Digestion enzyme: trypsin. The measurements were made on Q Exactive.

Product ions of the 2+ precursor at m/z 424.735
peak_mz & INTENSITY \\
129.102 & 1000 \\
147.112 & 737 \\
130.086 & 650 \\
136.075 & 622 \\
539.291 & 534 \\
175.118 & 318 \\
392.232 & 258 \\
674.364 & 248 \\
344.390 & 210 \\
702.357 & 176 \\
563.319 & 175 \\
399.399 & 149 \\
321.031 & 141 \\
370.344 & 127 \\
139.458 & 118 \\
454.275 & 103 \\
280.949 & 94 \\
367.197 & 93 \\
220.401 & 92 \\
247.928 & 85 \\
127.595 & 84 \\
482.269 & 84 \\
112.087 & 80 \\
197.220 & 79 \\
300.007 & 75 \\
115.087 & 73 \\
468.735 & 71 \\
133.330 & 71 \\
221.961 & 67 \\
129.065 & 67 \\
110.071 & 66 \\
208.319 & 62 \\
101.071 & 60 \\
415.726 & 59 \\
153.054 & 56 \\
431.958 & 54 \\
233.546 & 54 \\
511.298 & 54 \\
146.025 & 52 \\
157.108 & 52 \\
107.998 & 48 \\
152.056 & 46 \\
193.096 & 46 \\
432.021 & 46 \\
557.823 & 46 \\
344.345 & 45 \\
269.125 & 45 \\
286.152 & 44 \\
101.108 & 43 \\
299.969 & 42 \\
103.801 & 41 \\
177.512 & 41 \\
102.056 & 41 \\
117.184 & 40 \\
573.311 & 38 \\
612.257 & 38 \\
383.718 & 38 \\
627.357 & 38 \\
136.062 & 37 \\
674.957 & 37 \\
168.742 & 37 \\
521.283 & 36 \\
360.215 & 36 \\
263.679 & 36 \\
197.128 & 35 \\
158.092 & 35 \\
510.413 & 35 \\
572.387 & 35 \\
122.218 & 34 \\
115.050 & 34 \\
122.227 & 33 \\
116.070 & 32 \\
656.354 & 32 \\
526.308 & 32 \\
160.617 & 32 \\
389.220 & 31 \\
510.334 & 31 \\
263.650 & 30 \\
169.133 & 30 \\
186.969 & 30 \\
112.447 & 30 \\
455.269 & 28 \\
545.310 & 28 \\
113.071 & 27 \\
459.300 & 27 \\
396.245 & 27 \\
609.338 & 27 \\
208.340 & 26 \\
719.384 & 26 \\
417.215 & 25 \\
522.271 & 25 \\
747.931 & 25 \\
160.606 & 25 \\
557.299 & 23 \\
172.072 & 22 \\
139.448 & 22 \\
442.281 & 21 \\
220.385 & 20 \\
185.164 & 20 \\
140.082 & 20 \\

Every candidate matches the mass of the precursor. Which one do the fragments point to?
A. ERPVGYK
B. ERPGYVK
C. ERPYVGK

A. b and y ions matched to peaks: 8 for A, 5 for B and 5 for C.

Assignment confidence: near certain, 99%
Identified fragments:
  147.112 y(1)
  367.197 y(3)
  563.319 y(5)
  360.215 y(6)(2+)
  286.152 b(2)
  482.269 b(4)
  539.291 b(5)
  702.357 b(6)
  129.102 y(1)-18
  130.086 y(1)-17
  269.125 b(2)-17
  521.283 b(5)-18
  522.271 b(5)-17
  102.056 a(1)
  454.275 a(4)
  511.298 a(5)
  674.364 a(6)
  415.726 prec-18(2+)
  417.215 internal PVGY
  101.108 K immonium
  112.087 R-17 immonium
  136.075 Y immonium